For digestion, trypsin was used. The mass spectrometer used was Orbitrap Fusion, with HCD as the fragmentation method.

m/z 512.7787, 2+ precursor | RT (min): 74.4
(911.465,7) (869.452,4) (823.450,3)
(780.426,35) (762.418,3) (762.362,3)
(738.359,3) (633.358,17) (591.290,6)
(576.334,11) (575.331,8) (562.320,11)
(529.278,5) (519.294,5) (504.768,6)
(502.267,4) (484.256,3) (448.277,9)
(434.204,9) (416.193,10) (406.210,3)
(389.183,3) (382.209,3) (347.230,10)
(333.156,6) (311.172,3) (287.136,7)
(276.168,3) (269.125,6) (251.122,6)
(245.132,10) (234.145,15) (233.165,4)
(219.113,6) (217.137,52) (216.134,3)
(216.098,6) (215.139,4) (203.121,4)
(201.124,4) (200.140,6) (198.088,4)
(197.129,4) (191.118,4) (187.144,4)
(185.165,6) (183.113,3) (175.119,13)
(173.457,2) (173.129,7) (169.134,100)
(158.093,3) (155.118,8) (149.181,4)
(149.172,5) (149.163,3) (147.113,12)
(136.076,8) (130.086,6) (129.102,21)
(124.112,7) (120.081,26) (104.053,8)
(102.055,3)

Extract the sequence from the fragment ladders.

The precursor has m/z 512.7787 and charge 2+, which gives a neutral mass of 1023.543 Da.

y-ion series, C-terminus onward, starting at 19.018 (water plus a proton):
y1 147.113: +128.095 = K
y2 234.145: +87.032 = S
y3 347.230: +113.085 = L/I
y4 448.277: +101.047 = T
y5 562.320: +114.043 = N
y6 633.358: +71.038 = A
y7 780.426: +147.068 = F
y8 911.465: +131.039 = M
Intact peptide (MH+) less the final y ion: 113.09 = L/I

The peptide in the match is LMFANTLSK, at 1023.542 Da by calculation. These steps cannot tell L from I.

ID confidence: 99%
Marked peaks:
m/z 104.053: imm. M
m/z 120.081: imm. F
m/z 129.102: y1-H2O
m/z 130.086: y1-NH3
m/z 147.113: y1
m/z 216.134: y2-H2O
m/z 217.137: a2
m/z 234.145: y2
m/z 245.132: b2
m/z 269.125: int. ANT-H2O
m/z 287.136: int. ANT
m/z 333.156: int. FAN
m/z 347.230: y3
m/z 434.204: int. FANT
m/z 448.277: y4
m/z 562.320: y5
m/z 633.358: y6
m/z 762.418: y7-H2O
m/z 780.426: y7
m/z 911.465: y8